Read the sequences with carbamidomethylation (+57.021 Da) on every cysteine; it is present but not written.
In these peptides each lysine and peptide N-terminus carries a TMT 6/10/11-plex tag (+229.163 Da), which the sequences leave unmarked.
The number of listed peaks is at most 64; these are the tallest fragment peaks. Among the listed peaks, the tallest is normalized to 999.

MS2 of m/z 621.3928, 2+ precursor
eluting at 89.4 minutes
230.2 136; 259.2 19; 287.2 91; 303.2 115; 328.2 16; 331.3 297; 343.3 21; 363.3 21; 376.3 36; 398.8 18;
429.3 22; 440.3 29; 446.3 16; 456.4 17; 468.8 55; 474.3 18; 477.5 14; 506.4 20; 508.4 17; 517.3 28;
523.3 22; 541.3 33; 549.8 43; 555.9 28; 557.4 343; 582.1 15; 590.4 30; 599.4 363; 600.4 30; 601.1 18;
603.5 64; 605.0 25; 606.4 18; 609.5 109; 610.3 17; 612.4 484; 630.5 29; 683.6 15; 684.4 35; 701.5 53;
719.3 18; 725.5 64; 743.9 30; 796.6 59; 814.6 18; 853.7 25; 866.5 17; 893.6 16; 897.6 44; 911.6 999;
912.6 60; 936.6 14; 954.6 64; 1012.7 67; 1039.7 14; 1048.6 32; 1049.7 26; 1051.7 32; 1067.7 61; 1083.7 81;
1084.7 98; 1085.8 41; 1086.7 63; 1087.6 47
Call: TPIALATGIR
How sure: 99%
Formula: C53[13C]4H101N14[15N]O15
Calculated mass: 1240.7706 Da
Precursor error: +0.4 ppm
Backbone bonds with an ion: 8 of 9
Precursor neutral mass: 1240.771 Da
Residues whose order the peaks leave open: P2-I3
Peak assignments: a1 = 303.2 | b1 = 331.3 | y4-NH3 = 429.3 | y4 = 446.3 | y5 = 517.3 | b3-H2O = 523.3 | b3 = 541.3 | y6 = 630.5 | y7-NH3 = 684.4 | y7 = 701.5 | b5 = 725.5 | b7 = 897.6 | y9 = 911.6 | y9 isotope = 912.6 | b8-H2O = 936.6 | b8 = 954.6 | b9 = 1067.7

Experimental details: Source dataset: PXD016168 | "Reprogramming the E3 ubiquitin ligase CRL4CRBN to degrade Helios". The sample under study is from Homo sapiens. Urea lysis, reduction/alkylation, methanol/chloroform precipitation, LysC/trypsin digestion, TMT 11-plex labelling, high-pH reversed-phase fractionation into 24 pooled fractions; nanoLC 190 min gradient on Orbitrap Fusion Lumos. Recorded for this sample: run type: fraction series; strain: Jurkat; material: cells; health: T-cell acute lymphoblastic leukemia cell line; time: 4 hours; tmt channels: vehicle (DMSO) x3, ALV1 1 µM, ALV2 1 µM; fraction: 11. Proteins were proteolysed with trypsin. Fragmentation: CID; instrument: Orbitrap Fusion Lumos. Low-resolution MS/MS; allow 0.5 m/z on fragment masses.